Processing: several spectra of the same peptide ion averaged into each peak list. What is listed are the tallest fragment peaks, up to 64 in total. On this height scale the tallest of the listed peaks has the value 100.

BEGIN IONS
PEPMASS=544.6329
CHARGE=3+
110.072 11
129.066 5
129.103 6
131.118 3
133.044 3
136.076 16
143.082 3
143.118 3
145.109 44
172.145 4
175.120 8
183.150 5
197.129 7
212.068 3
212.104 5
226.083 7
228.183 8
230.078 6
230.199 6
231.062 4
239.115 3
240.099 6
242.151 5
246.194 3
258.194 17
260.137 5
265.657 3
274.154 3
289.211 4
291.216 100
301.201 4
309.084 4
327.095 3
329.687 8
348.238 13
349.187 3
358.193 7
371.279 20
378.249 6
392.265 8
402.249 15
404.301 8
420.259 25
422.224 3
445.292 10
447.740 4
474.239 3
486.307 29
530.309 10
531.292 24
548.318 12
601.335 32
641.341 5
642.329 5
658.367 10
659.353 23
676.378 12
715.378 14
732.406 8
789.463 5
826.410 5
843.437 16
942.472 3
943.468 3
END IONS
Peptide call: (itraq4)-IIDDNQLQQEK(itraq4) [confident]
Mods: an iTRAQ 4-plex tag on the N-terminus and an iTRAQ 4-plex tag on K11
Molecular formula: C64[13C]6H118N18[15N]2O24
Calculated mass: 1630.8770 Da
Share of listed intensity explained: 67%
Residues whose order the peaks leave open: none
Assigned peaks: 145.11 (intact tag); 230.08 (internal-DN); 230.20 (a1); 231.06 (internal-DD); 242.15 (internal-QL); 258.19 (b1); 265.66 (y3-H2O^2); 291.22 (y1); 329.69 (y4-H2O^2); 371.28 (b2); 402.25 (y2-H2O); 420.26 (y2); 486.31 (b3); 530.31 (y3-H2O); 531.29 (y3-NH3); 548.32 (y3); 601.34 (b4); 658.37 (y4-H2O); 659.35 (y4-NH3); 676.38 (y4); 715.38 (b5); 789.46 (y5); 826.41 (b6-NH3); 843.44 (b6)

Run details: The specimen is from Plasmodium falciparum. Ions fragmented via HCD.